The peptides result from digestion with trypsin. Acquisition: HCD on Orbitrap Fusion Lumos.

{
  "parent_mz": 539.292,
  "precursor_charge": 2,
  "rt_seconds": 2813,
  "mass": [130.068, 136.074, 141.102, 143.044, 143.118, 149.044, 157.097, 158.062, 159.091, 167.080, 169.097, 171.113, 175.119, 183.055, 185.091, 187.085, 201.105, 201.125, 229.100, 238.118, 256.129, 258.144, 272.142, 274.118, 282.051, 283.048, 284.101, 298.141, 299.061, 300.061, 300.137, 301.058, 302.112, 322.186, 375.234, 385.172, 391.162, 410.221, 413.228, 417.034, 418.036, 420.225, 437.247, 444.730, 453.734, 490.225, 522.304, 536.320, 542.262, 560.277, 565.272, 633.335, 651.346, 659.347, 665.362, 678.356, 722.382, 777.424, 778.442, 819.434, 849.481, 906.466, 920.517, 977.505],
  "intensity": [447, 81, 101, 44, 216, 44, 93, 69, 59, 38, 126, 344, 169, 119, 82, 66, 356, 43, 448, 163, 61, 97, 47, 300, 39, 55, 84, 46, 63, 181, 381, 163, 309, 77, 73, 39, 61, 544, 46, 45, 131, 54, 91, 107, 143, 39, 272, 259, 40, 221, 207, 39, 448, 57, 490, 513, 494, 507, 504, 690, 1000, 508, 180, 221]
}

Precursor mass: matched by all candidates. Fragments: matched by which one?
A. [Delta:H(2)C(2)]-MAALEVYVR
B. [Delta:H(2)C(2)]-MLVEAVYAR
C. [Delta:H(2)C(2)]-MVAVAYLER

Answer A: [Delta:H(2)C(2)]-MAALEVYVR. Matched b and y ions: 12 for A, 3 for B and 4 for C.

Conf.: 0.85
Ions assigned:
130.068 → a1
136.074 → imm(Y)
158.062 → b1
175.119 → y1
201.105 → a2
229.100 → b2
272.142 → a3
300.137 → b3
413.228 → b4
420.225 → y3-NH3
437.247 → y3
536.320 → y4
542.262 → b5
665.362 → y5
778.442 → y6
849.481 → y7
920.517 → y8